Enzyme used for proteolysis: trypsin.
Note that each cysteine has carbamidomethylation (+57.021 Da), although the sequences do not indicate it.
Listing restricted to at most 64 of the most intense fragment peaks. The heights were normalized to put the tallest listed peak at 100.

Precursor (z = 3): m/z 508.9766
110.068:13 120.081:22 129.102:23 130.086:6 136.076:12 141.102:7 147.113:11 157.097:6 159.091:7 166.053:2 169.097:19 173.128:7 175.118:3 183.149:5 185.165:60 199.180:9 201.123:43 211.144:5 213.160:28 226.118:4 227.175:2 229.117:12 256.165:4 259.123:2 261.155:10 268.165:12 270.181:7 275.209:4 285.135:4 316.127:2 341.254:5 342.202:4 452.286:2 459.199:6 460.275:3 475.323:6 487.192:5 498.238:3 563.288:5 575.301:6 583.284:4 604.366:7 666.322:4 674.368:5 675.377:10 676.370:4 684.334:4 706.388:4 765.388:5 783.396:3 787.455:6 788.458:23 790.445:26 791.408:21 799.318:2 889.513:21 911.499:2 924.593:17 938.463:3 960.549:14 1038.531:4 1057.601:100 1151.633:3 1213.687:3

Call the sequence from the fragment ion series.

For precursor m/z 508.9766 and charge 3+: neutral mass 1523.908 Da.

y series, read from the C-terminus, beginning at water plus a proton (19.018):
y1 147.113: +128.095 = K
y2 275.209: +128.096 = K
y4 475.323: +200.114 = perhaps L/I + S, or T + V (order unknown)
y5 604.366: +129.043 = E
y6 790.445: +186.079 = W
y7 889.513: +99.068 = V
y8 960.549: +71.036 = A
y9 1057.601: +97.052 = P
y 1213.687: +156.086 = perhaps R, or G + V (order unknown)
Going from the last y ion to the whole peptide (MH+): 311.23 = a gap (residues unknown)

b series | from N-terminus | start H+ (1.007):
b2 213.160: +212.153 = perhaps L/I + V (order unknown)
b 1151.633: +938.473 = a gap (residues unknown)
Gap from the last b ion to MH+ - H2O: 355.27 = a gap (residues unknown)

Across the two ladders, b 213.160 to the complement of y 1213.687: 99.08 = V
Across the two ladders, b 1151.633 to the complement of y 475.323: 101.03 = T
Across the two ladders, b 1151.633 to the complement of y 275.209: 99.08 = V

So far the sequence reads <212.153>V<156.086>PAVWETVKK, with masses in place of the unread parts.

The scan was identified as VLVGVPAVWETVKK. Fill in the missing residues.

Gap 212.153 -> VL (212.152)
Gap 156.086 -> GV (156.090)
Whole peptide: calculated 1523.908 Da, measured 1523.908.

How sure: very high, 99%
Peak assignments:
ion	m/z
y1-H2O	129.102
y1-NH3	130.086
int(PA-CO)	141.102
y1	147.113
int(VG)	157.097
W immonium	159.091
int(PA)	169.097
int(TV-CO)	173.128
a2	185.165
int(TV)	201.123
b2	213.160
int(VGV)	256.165
int(VPA)	268.165
int(LVG)	270.181
y2	275.209
int(WE)	316.127
y4	475.323
int(PAVWE)	583.284
y5	604.366
int(PAVWET)	684.334
y6	790.445
y7	889.513
y8	960.549
y9	1057.601
b11	1151.633
y11	1213.687